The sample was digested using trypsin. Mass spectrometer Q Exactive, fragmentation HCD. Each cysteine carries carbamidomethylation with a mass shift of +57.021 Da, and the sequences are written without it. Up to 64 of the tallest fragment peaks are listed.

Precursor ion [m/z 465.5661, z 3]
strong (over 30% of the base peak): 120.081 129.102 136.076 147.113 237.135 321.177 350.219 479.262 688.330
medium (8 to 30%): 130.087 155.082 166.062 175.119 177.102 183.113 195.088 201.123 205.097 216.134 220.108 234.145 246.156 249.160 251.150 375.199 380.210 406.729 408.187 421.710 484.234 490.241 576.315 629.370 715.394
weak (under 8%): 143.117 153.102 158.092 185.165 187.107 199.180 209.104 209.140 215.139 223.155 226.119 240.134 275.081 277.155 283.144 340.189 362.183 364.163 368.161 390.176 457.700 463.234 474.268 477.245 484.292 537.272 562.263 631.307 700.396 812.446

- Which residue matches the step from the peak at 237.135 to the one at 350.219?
  The gap comes to 113.084. The residue that fits is leucine or isoleucine (L/I), residue mass 113.084.

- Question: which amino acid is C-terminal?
  K, that is, lysine.

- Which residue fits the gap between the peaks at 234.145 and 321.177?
  The residue mass of serine (S) is 87.032, which matches the gap of 87.032.

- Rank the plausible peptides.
  VHIEPMGFYSSK
How sure: almost certain, 99%

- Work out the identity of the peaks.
  120.08 is Imm-F, 129.10 is y1-H2O, 130.09 is y1-NH3, 136.08 is Imm-Y, 147.11 is y1, 177.10 is int(GF-CO), 205.10 is int(GF), 209.14 is a2, 216.13 is y2-H2O, 223.16 is int(HI-CO), 234.15 is y2, 237.14 is b2, 240.13 is b4^2, 251.15 is int(HI), 321.18 is y3, 340.19 is int(IEP), 350.22 is b3, 368.16 is int(GFY), 477.25 is int(HIEP), 479.26 is b4, 576.32 is b5, 631.31 is y5, 688.33 is y6

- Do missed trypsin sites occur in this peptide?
  It has none.